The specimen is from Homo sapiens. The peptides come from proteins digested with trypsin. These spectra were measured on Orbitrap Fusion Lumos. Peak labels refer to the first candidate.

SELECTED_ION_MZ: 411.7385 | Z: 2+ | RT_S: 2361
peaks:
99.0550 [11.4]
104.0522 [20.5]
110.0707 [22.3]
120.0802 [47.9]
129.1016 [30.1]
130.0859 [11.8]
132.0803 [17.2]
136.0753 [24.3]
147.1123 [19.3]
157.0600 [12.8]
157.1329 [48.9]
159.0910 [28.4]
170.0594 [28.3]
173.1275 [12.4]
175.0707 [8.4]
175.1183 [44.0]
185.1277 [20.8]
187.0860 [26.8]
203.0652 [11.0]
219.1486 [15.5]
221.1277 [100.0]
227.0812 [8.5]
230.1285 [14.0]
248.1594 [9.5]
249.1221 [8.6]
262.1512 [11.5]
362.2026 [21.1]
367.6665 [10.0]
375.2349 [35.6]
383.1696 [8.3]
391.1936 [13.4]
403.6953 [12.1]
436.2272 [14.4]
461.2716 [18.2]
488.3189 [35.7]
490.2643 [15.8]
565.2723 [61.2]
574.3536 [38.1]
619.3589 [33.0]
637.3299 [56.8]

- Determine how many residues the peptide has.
  Its length is 7 residues.

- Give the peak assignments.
  y1 +K at 147.1123 | y2 +T at 248.1594 | y5 +LVN at 574.3536 | b2 +TF at 249.1221 | b3 +L at 362.2026 | b4 +V at 461.2716 | y1-H2O at 129.1016 | y1-NH3 at 130.0859 | a2 at 221.1277 | imm. F at 120.0802

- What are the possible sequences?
  1. TFLVNTK, probability 0.98

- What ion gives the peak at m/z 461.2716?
  You are looking at b4 at m/z 461.2716, which corresponds to the first 4 residues (TFLV), charge 1+.

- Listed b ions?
  b2, b3 and b4.